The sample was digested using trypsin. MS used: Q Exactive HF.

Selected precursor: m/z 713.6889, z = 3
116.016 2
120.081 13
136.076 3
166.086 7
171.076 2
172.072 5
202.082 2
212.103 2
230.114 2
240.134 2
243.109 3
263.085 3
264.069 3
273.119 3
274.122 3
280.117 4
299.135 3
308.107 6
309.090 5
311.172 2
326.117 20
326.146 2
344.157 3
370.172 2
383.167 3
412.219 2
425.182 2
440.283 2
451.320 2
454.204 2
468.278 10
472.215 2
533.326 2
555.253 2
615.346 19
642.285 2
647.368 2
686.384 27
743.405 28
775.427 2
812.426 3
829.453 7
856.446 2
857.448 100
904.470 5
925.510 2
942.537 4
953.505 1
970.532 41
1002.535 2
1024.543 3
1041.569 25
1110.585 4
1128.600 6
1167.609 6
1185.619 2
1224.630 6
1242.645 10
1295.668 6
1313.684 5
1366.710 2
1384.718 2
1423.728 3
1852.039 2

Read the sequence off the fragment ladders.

The 3+ precursor at m/z 713.6889 corresponds to a neutral mass of 2138.045 Da.

b ladder (N-terminus first), start = proton (1.007):
b1 468.278: +467.271 = Y with the terminal +304.21
b2 615.346: +147.068 = F
b3 686.384: +71.038 = A
b4 743.405: +57.021 = G
b5 857.448: +114.043 = N
b6 970.532: +113.084 = L/I
b7 1041.569: +71.037 = A
b8 1128.600: +87.031 = S
b9 1185.619: +57.019 = G
b10 1242.645: +57.026 = G
b11 1313.684: +71.039 = A
b12 1384.718: +71.034 = A
Gap between the last b ion and the whole peptide (MH+, less water): 736.32 = a gap, not read here

Putting the steps together: (+304.21)-YFAGNLASGGAA[736.32 Da]. This is not a full sequence. Leu and Ile weigh the same, so both are written L.

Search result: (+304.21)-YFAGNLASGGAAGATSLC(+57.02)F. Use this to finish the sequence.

GATSLC(+57.02)F accounts for the 736.32 gap (calc. 736.321).
The whole peptide comes to 2138.043 Da, against 2138.045 measured.

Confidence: firm
Peak annotations:
120.081 F immonium
136.076 Y immonium
166.086 y1
172.072 internal GN
202.082 internal SGG
212.103 internal GAT-H2O
230.114 internal GAT
243.109 internal AGN
273.119 internal ASGG
274.122 internal LC(+57.02)
308.107 y2-H2O
326.117 y2
440.283 a1
468.278 b1
615.346 b2
686.384 b3
743.405 b4
829.453 a5
857.448 b5
942.537 a6
953.505 b6-NH3
970.532 b6
1024.543 b7-NH3
1041.569 b7
1110.585 b8-H2O
1128.600 b8
1167.609 b9-H2O
1185.619 b9
1224.630 b10-H2O
1242.645 b10
1295.668 b11-H2O
1313.684 b11
1366.710 b12-H2O
1384.718 b12
1423.728 b13-H2O